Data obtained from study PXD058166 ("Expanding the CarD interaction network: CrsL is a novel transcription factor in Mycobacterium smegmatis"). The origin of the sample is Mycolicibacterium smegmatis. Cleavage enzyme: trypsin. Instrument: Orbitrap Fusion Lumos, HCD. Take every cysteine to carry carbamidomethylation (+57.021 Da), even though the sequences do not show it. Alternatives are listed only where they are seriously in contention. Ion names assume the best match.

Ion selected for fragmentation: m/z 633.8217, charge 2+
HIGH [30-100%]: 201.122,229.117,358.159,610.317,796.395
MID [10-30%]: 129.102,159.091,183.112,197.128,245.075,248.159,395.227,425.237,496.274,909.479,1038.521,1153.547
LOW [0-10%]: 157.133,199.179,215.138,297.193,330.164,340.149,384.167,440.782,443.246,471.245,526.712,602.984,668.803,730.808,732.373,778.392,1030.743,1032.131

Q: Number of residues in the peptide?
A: Number of residues: 10.

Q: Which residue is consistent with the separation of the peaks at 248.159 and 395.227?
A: It works out to 147.068, which fits phenylalanine (F) (residue mass 147.068).

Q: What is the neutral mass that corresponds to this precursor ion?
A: 1265.629 Da, from (m/z − 1.00728) × 2.

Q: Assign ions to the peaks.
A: 248.159 is y2, 395.227 is y3, 496.274 is y4, 610.317 is y5, 796.395 is y6, 909.479 is y7, 1038.521 is y8, 1153.547 is y9, 229.117 is b2, 358.159 is b3, 471.245 is b4, 129.102 is y1-H2O, 340.149 is b3-H2O, 201.122 is a2, 330.164 is a3, 443.246 is a4, 245.075 is internal-DE, 159.091 is imm(W)

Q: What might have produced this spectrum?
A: LDEIWNTFTK
Estimated probability: 99%

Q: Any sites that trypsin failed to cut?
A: No site was missed.

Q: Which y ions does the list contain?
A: y2, y3, y4, y5, y6, y7, y8 and y9.

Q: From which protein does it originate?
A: DNA-directed RNA polymerase subunit beta' (rpoC, A0QS66), residues 219 to 228.